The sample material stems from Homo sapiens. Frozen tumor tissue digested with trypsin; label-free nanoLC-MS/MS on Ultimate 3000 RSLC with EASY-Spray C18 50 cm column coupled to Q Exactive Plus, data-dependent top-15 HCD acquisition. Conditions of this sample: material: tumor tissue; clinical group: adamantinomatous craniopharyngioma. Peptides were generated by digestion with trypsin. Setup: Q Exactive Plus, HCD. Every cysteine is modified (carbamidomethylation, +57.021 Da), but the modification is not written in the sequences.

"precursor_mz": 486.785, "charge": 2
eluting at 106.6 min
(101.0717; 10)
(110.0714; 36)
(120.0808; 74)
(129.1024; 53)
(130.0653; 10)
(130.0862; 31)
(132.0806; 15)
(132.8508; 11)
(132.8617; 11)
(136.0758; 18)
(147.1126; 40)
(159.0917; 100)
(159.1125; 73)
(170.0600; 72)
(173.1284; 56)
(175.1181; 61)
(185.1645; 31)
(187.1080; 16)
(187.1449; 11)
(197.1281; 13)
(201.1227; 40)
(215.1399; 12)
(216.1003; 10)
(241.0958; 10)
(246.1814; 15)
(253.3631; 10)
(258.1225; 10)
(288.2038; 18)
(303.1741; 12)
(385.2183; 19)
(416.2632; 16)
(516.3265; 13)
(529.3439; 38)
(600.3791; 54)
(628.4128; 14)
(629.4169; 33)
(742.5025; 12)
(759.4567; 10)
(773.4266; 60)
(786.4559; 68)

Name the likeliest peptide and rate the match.
SVWALLQR
Match probability: 99%
Also possible: nothing close

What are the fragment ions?
175.1181: y_1
303.1741: y_2
416.2632: y_3
529.3439: y_4
600.3791: y_5
786.4559: y_6
187.1080: b_2
385.2183: y_6-NH3^2
159.1125: a_2
101.0717: Q immonium
159.0917: W immonium

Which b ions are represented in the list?
b2.

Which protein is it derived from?
Divergent protein kinase domain 1B (DIPK1B, Q5VUD6), residues 196 to 203.